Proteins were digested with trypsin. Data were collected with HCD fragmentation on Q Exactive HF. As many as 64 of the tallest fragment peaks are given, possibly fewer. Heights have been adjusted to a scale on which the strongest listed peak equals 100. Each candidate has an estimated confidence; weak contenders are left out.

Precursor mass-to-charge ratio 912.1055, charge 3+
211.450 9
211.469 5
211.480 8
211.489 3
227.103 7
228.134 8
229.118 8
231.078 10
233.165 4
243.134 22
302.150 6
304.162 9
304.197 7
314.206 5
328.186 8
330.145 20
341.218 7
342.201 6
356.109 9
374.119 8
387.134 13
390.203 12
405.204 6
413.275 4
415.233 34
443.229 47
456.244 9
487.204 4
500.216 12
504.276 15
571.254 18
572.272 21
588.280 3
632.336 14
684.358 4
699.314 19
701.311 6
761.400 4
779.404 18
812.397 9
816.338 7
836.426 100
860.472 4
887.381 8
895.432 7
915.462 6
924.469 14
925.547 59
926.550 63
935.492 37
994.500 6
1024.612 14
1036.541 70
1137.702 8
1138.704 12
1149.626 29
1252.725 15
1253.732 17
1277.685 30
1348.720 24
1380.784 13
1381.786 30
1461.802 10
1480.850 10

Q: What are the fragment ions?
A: 227.10 [internal-PE], 243.13 [internal-LE], 302.15 [a3], 304.16 [y2], 314.21 [internal-LTV], 330.15 [b3], 356.11 [internal-EED-H2O], 374.12 [internal-EED], 387.13 [internal-PEC[+57.0215]], 390.20 [y6++], 415.23 [a4], 443.23 [b4], 487.20 [internal-LEED], 500.22 [internal-PEC[+57.0215]L], 504.28 [y4], 571.25 [internal-PEC[+57.0215]LA], 572.27 [b5], 632.34 [y5], 699.31 [internal-PEC[+57.0215]LAQ], 701.31 [b6], 761.40 [y6-H2O], 779.40 [y6], 816.34 [b7], 836.43 [y7], 887.38 [b8], 915.46 [y16-H2O++], 924.47 [y16++], 935.49 [y8], 1036.54 [y9], 1149.63 [y10], 1277.69 [y11], 1348.72 [y12], 1461.80 [y13]

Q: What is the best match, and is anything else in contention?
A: [-17.0265]-QAFLEEDAPEC[+57.0215]LAQLTVGFQSLER 99%